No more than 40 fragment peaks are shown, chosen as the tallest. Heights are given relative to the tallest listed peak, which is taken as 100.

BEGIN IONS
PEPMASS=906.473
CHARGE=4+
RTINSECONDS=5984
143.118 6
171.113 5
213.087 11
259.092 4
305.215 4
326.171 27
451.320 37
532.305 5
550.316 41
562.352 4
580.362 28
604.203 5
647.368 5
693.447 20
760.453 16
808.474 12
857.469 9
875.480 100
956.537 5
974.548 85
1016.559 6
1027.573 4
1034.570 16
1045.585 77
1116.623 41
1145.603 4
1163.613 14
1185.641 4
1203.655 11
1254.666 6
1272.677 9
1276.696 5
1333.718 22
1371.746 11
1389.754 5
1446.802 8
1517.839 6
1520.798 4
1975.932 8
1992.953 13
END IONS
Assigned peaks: 143.118 VA-CO internal, 171.113 VA internal, 213.087 PD internal, 259.092 EE internal, 305.215 intact tag, 326.171 PLD internal, 451.320 y1, 532.305 b3-H2O, 550.316 b3, 562.352 y2-H2O, 580.362 y2, 647.368 b4, 693.447 y3, 760.453 b5, 808.474 y4, 857.469 b6-H2O, 875.480 b6, 956.537 b7-H2O, 974.548 b7, 1016.559 y6-H2O, 1027.573 b8-H2O, 1034.570 y6, 1045.585 b8, 1116.623 b9, 1145.603 y7-H2O, 1163.613 y7, 1185.641 b10-H2O, 1203.655 b10, 1272.677 b11-H2O, 1276.696 y8, 1333.718 y9, 1371.746 b12-H2O, 1389.754 b12, 1446.802 y10, 1517.839 y11, 1520.798 b13, 1975.932 b17-NH3, 1992.953 b17
Peptide matches:
1. [+304.2071]-GSTPLDVAASSVMDNNELALGLEEPDLEK[+304.2071]: 99%
Elemental formula: C143[13C]14H258N34[15N]4O56S | Calculated monoisotopic mass: 3621.8581 Da | Matched intensity: 98% | Bonds covered: 21 of 28 | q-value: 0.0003 | Neutral mass: 3621.863 Da | Residues whose order the peaks leave open: G1-T3, S11-V12, D14-E17, E24-P25

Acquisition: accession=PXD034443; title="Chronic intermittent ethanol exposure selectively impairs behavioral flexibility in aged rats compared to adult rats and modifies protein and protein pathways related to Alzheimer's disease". Sample species: Rattus norvegicus. The sample: material: hippocampus; time: young adult (8 weeks old at start); tmt mix: ethanol gavage and water gavage rats; fraction: 18. Protease: trypsin. Data were collected on Q Exactive HF.